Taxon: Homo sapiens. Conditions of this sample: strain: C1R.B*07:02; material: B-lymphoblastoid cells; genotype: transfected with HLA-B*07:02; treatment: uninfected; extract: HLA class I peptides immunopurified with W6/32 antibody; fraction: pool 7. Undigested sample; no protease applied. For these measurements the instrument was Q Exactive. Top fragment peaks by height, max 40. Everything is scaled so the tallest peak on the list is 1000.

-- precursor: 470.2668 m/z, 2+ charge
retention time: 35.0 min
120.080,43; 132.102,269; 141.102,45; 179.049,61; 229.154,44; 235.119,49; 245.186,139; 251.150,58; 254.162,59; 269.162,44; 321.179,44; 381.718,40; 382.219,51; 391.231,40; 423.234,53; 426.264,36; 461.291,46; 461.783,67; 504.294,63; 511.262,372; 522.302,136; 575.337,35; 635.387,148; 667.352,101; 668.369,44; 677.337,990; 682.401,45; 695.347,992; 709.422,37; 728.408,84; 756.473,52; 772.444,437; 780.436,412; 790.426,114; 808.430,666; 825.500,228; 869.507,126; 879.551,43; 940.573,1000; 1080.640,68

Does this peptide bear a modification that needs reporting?
No modification to report.

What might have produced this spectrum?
{"RPAGEPSLL": "near certain"}

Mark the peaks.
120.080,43 none; 132.102,269 y1; 141.102,45 none; 179.049,61 none; 229.154,44 none; 235.119,49 none; 245.186,139 y2; 251.150,58 none; 254.162,59 b2; 269.162,44 none; 321.179,44 none; 381.718,40 none; 382.219,51 b4; 391.231,40 none; 423.234,53 none; 426.264,36 none; 461.291,46 none; 461.783,67 none; 504.294,63 none; 511.262,372 b5; 522.302,136 none; 575.337,35 none; 635.387,148 none; 667.352,101 a7; 668.369,44 none; 677.337,990 b7-H2O; 682.401,45 none; 695.347,992 b7; 709.422,37 none; 728.408,84 none; 756.473,52 none; 772.444,437 none; 780.436,412 a8; 790.426,114 b8-H2O; 808.430,666 b8; 825.500,228 none; 869.507,126 none; 879.551,43 none; 940.573,1000 none; 1080.640,68 none
Likely co-fragmented peptide: APHLVGPHL (2+, m/z 470.77): y2 269.162, y4 423.234, y5 522.302, y6 635.387, y7 772.444